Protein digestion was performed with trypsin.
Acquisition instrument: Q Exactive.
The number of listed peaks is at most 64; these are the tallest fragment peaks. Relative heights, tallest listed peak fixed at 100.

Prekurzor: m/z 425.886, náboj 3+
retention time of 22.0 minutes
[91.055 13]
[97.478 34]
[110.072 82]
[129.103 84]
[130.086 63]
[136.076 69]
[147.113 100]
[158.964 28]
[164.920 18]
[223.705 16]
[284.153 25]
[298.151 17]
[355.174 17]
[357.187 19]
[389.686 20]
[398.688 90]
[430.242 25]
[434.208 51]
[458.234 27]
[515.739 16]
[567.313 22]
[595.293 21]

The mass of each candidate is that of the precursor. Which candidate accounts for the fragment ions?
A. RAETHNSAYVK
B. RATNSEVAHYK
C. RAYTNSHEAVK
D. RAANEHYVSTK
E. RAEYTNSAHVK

Candidate A: RAETHNSAYVK. Compare the matched b and y ions: 10 for A, 1 for B, 2 for C, 1 for D and 3 for E.

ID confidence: 0.99
Matched peaks: 147.113 (y1); 398.688 (b7^2); 129.103 (y1-18); 110.072 (imm(H)); 136.076 (imm(Y)); 130.086 (y1-17); 434.208 (b8^2); 458.234 (b4); 430.242 (a4); 567.313 (y5); 595.293 (b5); 389.686 (b7-18^2); 357.187 (b3); 298.151 (b5^2); 355.174 (b6^2); 515.739 (b9^2)